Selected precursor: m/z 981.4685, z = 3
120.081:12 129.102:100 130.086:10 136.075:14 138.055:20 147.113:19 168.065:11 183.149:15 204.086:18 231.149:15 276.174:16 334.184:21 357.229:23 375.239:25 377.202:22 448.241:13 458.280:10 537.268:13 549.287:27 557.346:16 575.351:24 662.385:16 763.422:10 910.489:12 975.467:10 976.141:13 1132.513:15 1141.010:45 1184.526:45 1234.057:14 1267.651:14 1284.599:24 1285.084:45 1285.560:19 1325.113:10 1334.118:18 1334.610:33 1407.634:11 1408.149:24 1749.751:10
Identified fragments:
* 147.113 = y(1) +K
* 377.202 = y(3) +TE
* 448.241 = y(4) +A
* 549.287 = y(5) +T
* 763.422 = y(7) +TI
* 910.489 = y(8) +F
* 1267.651 = y(12)
* 1749.751 = y(16)
* 1184.526 = y(22)^2
* 1234.057 = y(23)^2 +V
* 1284.599 = y(24)^2 +T
* 1407.634 = y(26)^2 +FV
* 276.174 = b(2) +KF
* 375.239 = b(3) +V
* 575.351 = b(5) +TV
* 662.385 = b(6) +S
* 1141.010 = b(21)^2
* 1334.118 = b(25)^2
* 129.102 = y(1)-H2O
* 130.086 = y(1)-NH3
* 357.229 = b(3)-H2O
* 458.280 = b(4)-H2O
* 557.346 = b(5)-H2O
* 1132.513 = b(21)-NH3^2
* 1325.113 = b(25)-H2O^2
* 975.467 = precursor-H2O^3
* 120.081 = imm F
* 136.075 = imm Y
* 1334.610 = b(25)^2 isotope
Ranking: {"KFVTVSPAEAYTDEDGQATFTITATEK + a sodium ion in place of a proton (+21.982 Da) (site open)": "probable, 90%"}
From protein: Big-1 domain-containing protein (BIY37_01210, A0A1V6M312)

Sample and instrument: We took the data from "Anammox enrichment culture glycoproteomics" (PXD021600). Species in the dataset: Candidatus Kuenenia stuttgartensis and Candidatus Brocadia sapporoensis. Protease for the digest: trypsin. Note that the data were acquired on Q Exactive with HCD fragmentation.